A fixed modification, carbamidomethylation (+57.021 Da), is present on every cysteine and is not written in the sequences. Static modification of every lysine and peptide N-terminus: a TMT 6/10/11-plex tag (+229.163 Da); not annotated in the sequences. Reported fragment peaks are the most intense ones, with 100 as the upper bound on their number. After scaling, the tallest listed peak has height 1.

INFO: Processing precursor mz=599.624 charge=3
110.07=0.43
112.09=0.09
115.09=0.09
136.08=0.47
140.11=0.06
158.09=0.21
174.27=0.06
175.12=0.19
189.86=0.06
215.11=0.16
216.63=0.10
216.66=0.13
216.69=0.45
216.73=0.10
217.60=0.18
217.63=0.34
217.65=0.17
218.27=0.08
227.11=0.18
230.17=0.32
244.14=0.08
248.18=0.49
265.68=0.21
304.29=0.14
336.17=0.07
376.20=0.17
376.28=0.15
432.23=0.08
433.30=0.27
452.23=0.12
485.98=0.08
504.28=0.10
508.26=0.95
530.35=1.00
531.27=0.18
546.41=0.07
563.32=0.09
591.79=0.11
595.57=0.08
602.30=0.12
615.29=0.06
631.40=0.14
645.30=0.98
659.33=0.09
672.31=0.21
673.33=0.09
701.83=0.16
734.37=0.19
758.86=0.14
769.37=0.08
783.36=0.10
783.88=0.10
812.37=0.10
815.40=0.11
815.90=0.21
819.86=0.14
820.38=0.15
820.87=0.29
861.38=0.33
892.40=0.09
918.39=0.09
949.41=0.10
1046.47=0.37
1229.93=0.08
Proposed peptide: YDSRPGGYGYGYGR 0.99
Mods: only the fixed ones
Formula: C78[13C]4H114N21[15N]O24
Intensity explained: 40%
Backbone bonds with an ion: 10 of 13
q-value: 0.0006
From protein: RNA-binding protein 3 (Rbm3, Q925G0)
Protein positions: 117-130
Organism: Rattus norvegicus
Observed mass: 1795.850 Da
Residues the ladder does not order: Y1-D2, S3-R4, G7-Y8
Peaks accounted for: 645.30 (y12(2+)), 508.26 (b2), 136.08 (imm. Y), 1046.47 (y10), 230.17 (cleaved tag), 672.31 (y6), 158.09 (y1-NH3), 734.37 (b4-NH3), 175.12 (y1), 376.20 (b4(2+)), 701.83 (b11(2+)), 215.11 (y2-NH3), 452.23 (y4), 591.79 (b9(2+)), 949.41 (y9), 783.36 (b12(2+)), 892.40 (y8), 673.33 (b10(2+)), 112.09 (imm. R-NH3), 615.29 (y5)

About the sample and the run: Organism of origin: Rattus norvegicus. Conditions of this sample: material: adenohypophysis; multiplexed conditions: negative control and GnRH (gonadorelin) treated. Proteins were proteolysed with trypsin. Fragmentation was carried out by HCD, with Q Exactive HF as the instrument.